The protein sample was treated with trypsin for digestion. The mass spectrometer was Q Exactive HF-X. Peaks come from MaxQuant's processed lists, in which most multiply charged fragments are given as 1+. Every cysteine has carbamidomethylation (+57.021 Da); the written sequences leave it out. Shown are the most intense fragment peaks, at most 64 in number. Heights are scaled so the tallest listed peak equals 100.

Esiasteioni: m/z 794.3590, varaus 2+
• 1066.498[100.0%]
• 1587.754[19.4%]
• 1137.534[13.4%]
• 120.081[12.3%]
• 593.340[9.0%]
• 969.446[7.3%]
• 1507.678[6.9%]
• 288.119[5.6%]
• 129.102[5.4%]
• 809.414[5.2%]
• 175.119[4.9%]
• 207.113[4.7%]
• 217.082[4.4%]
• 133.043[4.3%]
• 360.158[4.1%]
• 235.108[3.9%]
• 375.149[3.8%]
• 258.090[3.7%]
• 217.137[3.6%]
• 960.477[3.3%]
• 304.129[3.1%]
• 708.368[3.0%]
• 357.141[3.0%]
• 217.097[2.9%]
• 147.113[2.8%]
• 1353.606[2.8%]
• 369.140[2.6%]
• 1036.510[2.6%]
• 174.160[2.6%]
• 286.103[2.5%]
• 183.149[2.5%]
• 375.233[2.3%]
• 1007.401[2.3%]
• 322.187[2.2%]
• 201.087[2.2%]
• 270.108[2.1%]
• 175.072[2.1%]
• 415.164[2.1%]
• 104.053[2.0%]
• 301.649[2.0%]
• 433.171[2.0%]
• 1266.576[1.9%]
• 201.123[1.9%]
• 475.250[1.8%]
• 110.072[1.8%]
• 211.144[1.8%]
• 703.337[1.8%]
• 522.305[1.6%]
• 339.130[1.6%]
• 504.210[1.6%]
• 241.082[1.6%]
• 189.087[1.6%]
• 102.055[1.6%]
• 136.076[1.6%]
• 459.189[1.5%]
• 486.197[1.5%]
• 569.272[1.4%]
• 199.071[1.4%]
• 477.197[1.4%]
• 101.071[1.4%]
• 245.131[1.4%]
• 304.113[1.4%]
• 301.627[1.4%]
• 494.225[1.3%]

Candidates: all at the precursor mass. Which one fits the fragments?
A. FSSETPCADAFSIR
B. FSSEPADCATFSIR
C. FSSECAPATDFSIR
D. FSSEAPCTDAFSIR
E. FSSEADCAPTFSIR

Choice D, FSSEAPCTDAFSIR.

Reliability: 99%
Fragment matches: 1066.498 y(9), 1137.534 y(10), 120.081 imm. F, 593.340 y(5), 969.446 y(8), 288.119 internal SEA, 809.414 y(7), 175.119 y(1), 207.113 a(2), 217.082 internal SE, 133.043 imm. C(cam), 235.108 b(2), 375.149 internal SSEA, 258.090 internal PC, 304.129 b(3)-18, 708.368 y(6), 217.097 b(2)-18, 1353.606 y(12), 286.103 internal SSE-18, 375.233 y(3), 201.087 internal EA, 270.108 internal SEA-18, 175.072 internal SS, 433.171 b(4)-18, 1266.576 y(11), 201.123 internal SI, 522.305 y(4), 504.210 b(5)-18, 189.087 internal SE-28, 102.055 imm. E, 569.272 y(10)^2+, 199.071 internal SE-18, 304.113 internal SSE